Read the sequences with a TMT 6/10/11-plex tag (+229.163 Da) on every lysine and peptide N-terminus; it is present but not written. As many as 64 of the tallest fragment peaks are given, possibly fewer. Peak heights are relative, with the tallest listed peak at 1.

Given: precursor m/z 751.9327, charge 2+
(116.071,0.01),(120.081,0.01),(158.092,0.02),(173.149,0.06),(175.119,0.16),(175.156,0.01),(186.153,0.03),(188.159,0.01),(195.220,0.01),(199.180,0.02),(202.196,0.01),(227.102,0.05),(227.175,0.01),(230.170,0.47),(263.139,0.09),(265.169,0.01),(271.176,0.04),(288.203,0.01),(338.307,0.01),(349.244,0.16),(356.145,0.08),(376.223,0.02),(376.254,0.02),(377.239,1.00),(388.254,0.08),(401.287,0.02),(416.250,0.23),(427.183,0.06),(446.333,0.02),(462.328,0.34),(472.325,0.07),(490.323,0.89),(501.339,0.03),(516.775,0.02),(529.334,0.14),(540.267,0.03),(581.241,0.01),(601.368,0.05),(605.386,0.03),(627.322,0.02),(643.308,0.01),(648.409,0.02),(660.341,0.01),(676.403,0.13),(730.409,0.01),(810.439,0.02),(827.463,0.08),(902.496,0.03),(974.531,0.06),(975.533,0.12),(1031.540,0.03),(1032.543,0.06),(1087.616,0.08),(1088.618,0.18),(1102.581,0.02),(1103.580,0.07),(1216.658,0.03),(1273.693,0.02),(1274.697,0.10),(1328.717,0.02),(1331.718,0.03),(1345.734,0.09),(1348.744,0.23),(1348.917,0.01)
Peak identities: 175.119 [y1], 288.203 [y2], 401.287 [y3], 472.325 [y4], 601.368 [y5], 730.409 [y6], 827.463 [y7], 974.531 [y8], 1087.616 [y9], 416.250 [b1], 529.334 [b2], 676.403 [b3], 902.496 [b5], 1031.540 [b6], 1102.581 [b7], 158.092 [y1-NH3], 271.176 [y2-NH3], 810.439 [y7-NH3], 388.254 [a1], 501.339 [a2], 648.409 [a3], 356.145 [int. PEE], 427.183 [int. PEEA], 540.267 [int. PEEAL], 120.081 [immonium F], 230.170 [tag ion]
Sequence: WIFPEEALLR [99%]
Modifications: only the fixed ones | Share of listed intensity explained: 34% | Bonds covered: 9 of 9 | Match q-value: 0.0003 | Observed mass: 1501.851 Da

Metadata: Material from Canis lupus familiaris was analysed. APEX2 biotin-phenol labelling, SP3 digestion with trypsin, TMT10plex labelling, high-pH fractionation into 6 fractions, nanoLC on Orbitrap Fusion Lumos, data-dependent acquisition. Sample conditions: strain: MDCK-II. The proteins underwent trypsin digestion. Data acquired on Orbitrap Fusion Lumos.